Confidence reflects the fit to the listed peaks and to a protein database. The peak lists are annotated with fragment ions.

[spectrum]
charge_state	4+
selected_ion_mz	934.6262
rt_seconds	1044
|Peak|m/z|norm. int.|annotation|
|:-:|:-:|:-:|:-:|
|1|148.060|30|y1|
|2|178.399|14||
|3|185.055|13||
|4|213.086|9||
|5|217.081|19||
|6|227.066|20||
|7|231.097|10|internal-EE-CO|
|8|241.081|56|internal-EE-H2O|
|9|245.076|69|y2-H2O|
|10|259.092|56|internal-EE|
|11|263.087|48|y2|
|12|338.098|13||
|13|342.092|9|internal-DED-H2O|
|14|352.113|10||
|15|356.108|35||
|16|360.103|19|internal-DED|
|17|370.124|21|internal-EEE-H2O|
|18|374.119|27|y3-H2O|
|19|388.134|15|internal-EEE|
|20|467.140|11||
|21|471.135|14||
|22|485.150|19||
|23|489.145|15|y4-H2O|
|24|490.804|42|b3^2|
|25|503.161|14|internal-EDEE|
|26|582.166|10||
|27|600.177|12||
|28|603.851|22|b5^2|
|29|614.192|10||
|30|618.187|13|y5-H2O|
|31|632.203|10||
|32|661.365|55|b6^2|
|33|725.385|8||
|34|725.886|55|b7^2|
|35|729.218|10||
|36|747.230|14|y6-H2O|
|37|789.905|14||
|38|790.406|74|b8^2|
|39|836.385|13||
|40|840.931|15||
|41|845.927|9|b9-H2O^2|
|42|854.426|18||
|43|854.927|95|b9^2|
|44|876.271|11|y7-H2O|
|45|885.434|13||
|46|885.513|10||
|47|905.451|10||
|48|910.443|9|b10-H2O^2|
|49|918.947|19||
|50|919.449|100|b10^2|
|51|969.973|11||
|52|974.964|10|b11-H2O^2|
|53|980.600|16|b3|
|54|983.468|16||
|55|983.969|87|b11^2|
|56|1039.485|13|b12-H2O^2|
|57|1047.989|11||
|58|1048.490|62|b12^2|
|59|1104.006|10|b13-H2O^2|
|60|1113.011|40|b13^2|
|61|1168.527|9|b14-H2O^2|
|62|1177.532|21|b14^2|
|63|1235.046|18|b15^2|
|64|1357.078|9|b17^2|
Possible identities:
  (+304.21)-K(+304.21)NEPEDEEEEEEEEDEDEEEEDEDE: 0.99
PTMs: a TMTpro tag on the N-terminus and a TMTpro tag on K1
Chemical formula: C136[13C]14H221N29[15N]4O77
Precursor error: +0.4 ppm
Bonds covered: 15 of 24
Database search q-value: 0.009
Precursor neutral mass: 3734.476 Da
Termini: one end was not made by the enzyme

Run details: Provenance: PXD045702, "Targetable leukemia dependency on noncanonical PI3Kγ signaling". Material from Homo sapiens was analysed. Urea lysis, reduction/alkylation, LysC/trypsin digestion, TMTpro-18plex labelling, Fe-NTA phosphopeptide enrichment (mini-phos), StageTip desalting; nanoLC on Accucore C18 column, Orbitrap Fusion Lumos with FAIMSpro, high-resolution MS2. Conditions of this sample: extract: phosphopeptide enrichment (Fe-NTA). Proteins were digested with trypsin. Acquired on Orbitrap Fusion Lumos with HCD.